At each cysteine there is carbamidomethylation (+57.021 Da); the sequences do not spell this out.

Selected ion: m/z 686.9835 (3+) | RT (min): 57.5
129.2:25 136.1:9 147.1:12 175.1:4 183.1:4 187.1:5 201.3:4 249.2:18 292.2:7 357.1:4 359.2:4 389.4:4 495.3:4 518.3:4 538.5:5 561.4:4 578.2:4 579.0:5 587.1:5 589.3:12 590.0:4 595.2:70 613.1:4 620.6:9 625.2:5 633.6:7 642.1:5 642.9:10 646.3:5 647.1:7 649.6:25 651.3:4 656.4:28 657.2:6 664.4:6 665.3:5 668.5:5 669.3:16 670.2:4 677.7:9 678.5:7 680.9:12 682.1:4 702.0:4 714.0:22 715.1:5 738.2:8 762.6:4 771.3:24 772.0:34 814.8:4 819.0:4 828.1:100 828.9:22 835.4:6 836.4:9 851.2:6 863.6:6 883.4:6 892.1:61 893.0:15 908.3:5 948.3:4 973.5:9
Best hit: IYKLDDSSCPRPECYR (fairly high, 95%)
Modified residues: only the fixed ones; Calculated mass: 2057.9299 Da; Cleavages seen: 9 of 15; Species: Mus musculus; Order not shown by the fragments: S8-R11, P12-Y15
Fragment assignments: 136.1 -> imm. Y | 175.1 -> y(1) | 249.2 -> a(2) | 518.3 -> b(4) | 595.2 -> y(14)^3 | 633.6 -> b(5) | 649.6 -> y(15)^3 | 656.4 -> y(10)^2 | 668.5 -> b(11)^2 | 680.9 -> parent-H2O^3 | 714.0 -> y(11)^2 | 771.3 -> y(12)^2 | 828.1 -> y(13)^2 | 835.4 -> b(7) | 892.1 -> y(14)^2 | 973.5 -> y(15)^2

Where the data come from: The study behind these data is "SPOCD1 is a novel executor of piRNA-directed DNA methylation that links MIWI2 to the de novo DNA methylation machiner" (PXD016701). In terms of species, the sample is from Mus musculus. Experimental condition: material: foetal testis; time: embryonic day 16.5; genotype: wild type; treatment: benzonase; extract: anti-HA immunoprecipitation. For digestion, trypsin was used. These are HCD spectra acquired on Orbitrap Fusion Lumos. Fragments were measured at unit resolution, so match them within 0.5 m/z.